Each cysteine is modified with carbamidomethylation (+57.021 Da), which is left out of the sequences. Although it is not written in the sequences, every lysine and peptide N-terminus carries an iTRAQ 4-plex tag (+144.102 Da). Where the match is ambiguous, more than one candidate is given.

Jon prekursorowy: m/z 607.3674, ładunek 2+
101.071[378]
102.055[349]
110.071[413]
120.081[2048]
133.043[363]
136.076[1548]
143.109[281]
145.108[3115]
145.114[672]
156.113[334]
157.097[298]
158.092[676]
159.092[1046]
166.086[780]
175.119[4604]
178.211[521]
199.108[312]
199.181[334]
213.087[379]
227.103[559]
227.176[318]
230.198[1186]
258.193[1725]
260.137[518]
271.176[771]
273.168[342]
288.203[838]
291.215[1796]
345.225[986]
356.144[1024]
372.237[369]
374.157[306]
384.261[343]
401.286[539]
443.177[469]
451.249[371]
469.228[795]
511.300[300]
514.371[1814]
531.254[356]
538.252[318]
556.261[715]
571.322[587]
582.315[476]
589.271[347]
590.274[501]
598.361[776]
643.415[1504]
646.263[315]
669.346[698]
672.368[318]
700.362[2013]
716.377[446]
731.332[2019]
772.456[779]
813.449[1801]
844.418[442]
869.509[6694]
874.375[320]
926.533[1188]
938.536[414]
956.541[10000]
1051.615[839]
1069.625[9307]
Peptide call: LSPEELLLR 99%
Calculated mass: 1212.7200 Da | Explained intensity: 61% | Measured neutral mass: 1212.720 Da | Residues the ladder does not order: none
Fragment matches: y1 = 175.119, y2 = 288.203, y3 = 401.286, y4 = 514.371, y5 = 643.415, y6 = 772.456, y7 = 869.509, y8 = 956.541, b1 = 258.193, b2 = 345.225, b4 = 571.322, b5 = 700.362, b6 = 813.449, b7 = 926.533, y1-NH3 = 158.092, y2-NH3 = 271.176, y3-NH3 = 384.261, y8-H2O = 938.536, a1 = 230.198, a5 = 672.368, p-H2O^2+ = 598.361, int PE-CO = 199.108, int LL-CO = 199.181, int PE = 227.103, int LL = 227.176, int PEE = 356.144, int SPEE = 443.177, int PEEL = 469.228, int PEELL = 582.315, immonium E = 102.055, tag ion = 145.108

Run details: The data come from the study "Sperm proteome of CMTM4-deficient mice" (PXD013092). The sample derives from Mus musculus. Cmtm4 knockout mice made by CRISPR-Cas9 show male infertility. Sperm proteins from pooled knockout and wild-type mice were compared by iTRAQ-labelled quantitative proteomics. Experimental condition: material: sperm; itraq mix: Cmtm4 knockout and wild type. Enzymatic digestion was performed using trypsin. The instrument in this experiment was Q Exactive.